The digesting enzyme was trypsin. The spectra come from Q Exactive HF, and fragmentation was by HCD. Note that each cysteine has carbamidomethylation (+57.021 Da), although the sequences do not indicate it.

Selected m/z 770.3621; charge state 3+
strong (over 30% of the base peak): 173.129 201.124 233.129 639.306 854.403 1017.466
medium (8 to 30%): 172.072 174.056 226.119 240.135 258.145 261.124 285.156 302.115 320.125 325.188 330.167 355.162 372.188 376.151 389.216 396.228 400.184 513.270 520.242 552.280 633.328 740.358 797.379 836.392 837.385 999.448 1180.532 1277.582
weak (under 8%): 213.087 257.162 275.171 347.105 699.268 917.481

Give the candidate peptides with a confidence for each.
  SLEW(kyn)IGNIDPYYGGTSYNQK - good, 90%

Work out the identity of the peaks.
275.171: y2, 389.216: y3, 552.280: y4, 639.306: y5, 740.358: y6, 797.379: y7, 854.403: y8, 1017.466: y9, 1180.532: y10, 1277.582: y11, 201.124: b2, 330.167: b3, 520.242: b4, 633.328: b5, 917.481: b8, 257.162: y2-H2O, 258.145: y2-NH3, 372.188: y3-NH3, 836.392: y8-H2O, 999.448: y9-H2O, 173.129: a2, 172.072: int. GN, 213.087: int. DP, 233.129: int. PY-CO, 261.124: int. PY, 285.156: int. IGN, 302.115: int. EW(kyn)-H2O, 320.125: int. EW(kyn), 376.151: int. DPY, 400.184: int. GNID

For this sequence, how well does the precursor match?
The m/z should be 770.3622 in theory, so the error is -0.1 ppm.

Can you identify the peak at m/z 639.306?
At m/z 639.306 the ion is y5, which denotes the last 5 residues (SYNQK), charge 1+.

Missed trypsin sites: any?
None present.